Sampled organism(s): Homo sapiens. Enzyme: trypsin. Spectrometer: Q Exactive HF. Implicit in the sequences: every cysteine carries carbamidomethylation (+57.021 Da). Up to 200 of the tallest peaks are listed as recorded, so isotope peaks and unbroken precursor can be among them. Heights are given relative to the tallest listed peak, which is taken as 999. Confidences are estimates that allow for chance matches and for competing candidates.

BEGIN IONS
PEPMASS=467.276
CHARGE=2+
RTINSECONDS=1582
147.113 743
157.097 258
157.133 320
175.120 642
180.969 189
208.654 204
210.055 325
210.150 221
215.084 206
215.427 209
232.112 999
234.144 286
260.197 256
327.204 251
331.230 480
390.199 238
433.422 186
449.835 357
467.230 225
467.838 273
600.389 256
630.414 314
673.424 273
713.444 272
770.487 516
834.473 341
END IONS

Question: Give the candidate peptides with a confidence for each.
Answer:
- VGM(ox)SLVALK [confident]

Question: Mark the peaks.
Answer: y1 147.11 | b2 157.10 | y2 260.20 | y3 331.23 | y6 630.41 | y8 834.47

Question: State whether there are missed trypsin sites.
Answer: Zero missed sites.

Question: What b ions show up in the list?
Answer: b2.